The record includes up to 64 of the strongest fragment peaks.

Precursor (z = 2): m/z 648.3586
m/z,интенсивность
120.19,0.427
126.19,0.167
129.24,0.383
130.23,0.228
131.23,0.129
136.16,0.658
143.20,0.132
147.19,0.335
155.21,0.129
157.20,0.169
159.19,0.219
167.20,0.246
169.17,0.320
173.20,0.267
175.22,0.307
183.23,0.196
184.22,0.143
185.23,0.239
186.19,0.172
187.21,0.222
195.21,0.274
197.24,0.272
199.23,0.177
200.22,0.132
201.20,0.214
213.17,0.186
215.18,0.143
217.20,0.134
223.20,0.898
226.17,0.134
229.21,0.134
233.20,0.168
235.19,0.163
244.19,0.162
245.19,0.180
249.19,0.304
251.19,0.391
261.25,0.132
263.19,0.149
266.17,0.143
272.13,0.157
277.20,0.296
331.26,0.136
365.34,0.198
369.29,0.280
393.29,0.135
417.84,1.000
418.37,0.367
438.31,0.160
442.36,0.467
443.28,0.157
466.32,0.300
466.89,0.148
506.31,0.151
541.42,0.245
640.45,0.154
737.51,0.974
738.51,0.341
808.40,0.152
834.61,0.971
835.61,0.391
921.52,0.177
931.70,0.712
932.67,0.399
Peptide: SYNPPPVVPLGR
Assignment confidence: confident
PTMs: none | Explained intensity: 52% | Bonds covered: 8 of 11 | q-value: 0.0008 | From protein: Collagen alpha-1(IV) chain (LOC408552, A0A7M7R5C5) | Residues: 29-40 | Observed mass: 1294.703 Da | Peptide ends: one end was not made by the enzyme
Peak annotations: 136.16: immonium Y, 157.20: y1-H2O, 175.22: y1, 215.18: y2-NH3, 223.20: a2, 233.20: b2-H2O, 251.19: b2, 365.34: b3, 369.29: y7^2, 417.84: y8^2, 442.36: y4, 443.28: y4+i, 466.32: y9^2, 541.42: y5, 640.45: y6, 737.51: y7, 738.51: y7+i, 834.61: y8, 835.61: y8+i, 931.70: y9, 932.67: y9+i

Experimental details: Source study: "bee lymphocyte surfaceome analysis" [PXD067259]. Origin (species): Apis mellifera. The study maps the cell surface proteome (surfaceome) of honey bee hemocytes to catalogue proteins that mediate immune cell interactions. Hemocytes were shaved with trypsin to release surface peptides, which were analysed by shotgun proteomics alongside transcriptomics. Recorded for this sample: material: hemocytes; extract: cell-surface tryptic shaving peptides. Protease for the digest: trypsin. Tandem mass spectra were obtained on Orbitrap Exploris 240 by means of HCD fragmentation. Fragments were measured at unit resolution, so match them within 0.5 m/z.